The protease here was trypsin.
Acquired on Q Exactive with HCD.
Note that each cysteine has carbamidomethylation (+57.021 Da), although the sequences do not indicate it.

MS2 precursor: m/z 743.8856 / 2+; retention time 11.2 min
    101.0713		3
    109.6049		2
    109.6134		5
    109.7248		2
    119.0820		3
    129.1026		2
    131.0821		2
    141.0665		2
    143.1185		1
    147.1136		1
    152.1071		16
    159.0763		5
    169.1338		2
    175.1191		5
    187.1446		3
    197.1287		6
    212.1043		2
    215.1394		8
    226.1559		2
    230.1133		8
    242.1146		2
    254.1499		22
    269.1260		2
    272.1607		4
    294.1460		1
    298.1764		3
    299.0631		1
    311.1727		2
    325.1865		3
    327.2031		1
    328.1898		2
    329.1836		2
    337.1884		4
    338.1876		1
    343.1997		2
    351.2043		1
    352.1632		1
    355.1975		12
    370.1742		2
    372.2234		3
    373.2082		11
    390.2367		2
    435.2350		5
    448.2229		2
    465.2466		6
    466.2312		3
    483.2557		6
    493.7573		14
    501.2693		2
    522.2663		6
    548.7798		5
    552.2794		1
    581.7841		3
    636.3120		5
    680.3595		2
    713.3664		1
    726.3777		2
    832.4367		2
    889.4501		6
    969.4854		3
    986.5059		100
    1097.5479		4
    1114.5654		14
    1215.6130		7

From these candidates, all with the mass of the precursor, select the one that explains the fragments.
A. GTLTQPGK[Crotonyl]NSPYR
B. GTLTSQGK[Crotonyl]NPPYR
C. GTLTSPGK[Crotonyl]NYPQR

A = GTLTQPGK[Crotonyl]NSPYR. Compare the matched b and y ions: 15 for A, 8 for B and 6 for C.

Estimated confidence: secure, 99%
Peak identities: y1 = 175.1191; y3 = 435.2350; y4 = 522.2663; y5 = 636.3120; y6 = 832.4367; y7 = 889.4501; y8 = 986.5059; y8(2+) = 493.7573; y9 = 1114.5654; y10 = 1215.6130; b2 = 159.0763; b3 = 272.1607; b4 = 373.2082; b5 = 501.2693; b9(2+) = 483.2557; y8-17 = 969.4854; y9-17 = 1097.5479; y9-18(2+) = 548.7798; b2-18 = 141.0665; b3-18 = 254.1499; b4-18 = 355.1975; a2 = 131.0821; internal TL-28 = 187.1446; internal TL-18 = 197.1287; internal TQ-18 = 212.1043; internal TL = 215.1394; internal TQ = 230.1133; internal K[Crotonyl]N = 311.1727; internal LTQ-18 = 325.1865; internal LTQ = 343.1997; internal PGK[Crotonyl] = 351.2043; internal PGK[Crotonyl]N = 465.2466; internal PGK[Crotonyl]NS = 552.2794; Imm-Q = 101.0713